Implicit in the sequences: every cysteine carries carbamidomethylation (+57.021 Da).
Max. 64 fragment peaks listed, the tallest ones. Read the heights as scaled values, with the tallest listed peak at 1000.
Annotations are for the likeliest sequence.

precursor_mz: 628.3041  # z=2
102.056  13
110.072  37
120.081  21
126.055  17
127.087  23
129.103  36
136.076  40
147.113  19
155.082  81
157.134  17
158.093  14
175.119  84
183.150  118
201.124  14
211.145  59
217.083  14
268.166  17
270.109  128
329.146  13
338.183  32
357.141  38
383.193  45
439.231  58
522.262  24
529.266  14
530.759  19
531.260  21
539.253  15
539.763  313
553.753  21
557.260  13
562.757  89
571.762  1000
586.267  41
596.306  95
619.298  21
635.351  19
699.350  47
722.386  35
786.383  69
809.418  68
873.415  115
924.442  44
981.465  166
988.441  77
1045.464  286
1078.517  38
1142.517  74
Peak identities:
y1 +R	175.119
y2 +Y	338.183
y3 +T	439.231
y4 +M[Oxidation]	586.267
y5 +L	699.350
y6 +S	786.383
y7 +S	873.415
y8 +D	988.441
y9 +G	1045.464
y10 +P	1142.517
y10^2+	571.762
b2 +LP	211.145
b3 +G	268.166
b4 +D	383.193
b6 +SS	557.260
y1-NH3	158.093
y5-CH4SO	635.351
y6-CH4SO	722.386
y7-CH4SO	809.418
y8-CH4SO	924.442
y9-CH4SO	981.465
y10-CH4SO	1078.517
y10-CH4SO^2+	539.763
y10-H2O^2+	562.757
a2	183.150
a6	529.266
precursor-CH4SO^2+	596.306
precursor-H2O^2+	619.298
PG-CO internal	127.087
PG internal	155.082
SL internal	201.124
PGD internal	270.109
PGDS internal	357.141
immonium Y	136.076
Suggested sequence: LPGDSSLM[Oxidation]TYR (prob. 99%)
Mods: oxidation on M8 | Molecular formula: C53H86N14O19S | Precursor mass error: +1.8 ppm | Matched intensity: 92% | Observed mass: 1254.594 Da

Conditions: Source species: Homo sapiens. Sample conditions: method: Q Exactive, LC-MS/MS. Proteins were subjected to digestion with trypsin. Method used for fragmentation: HCD.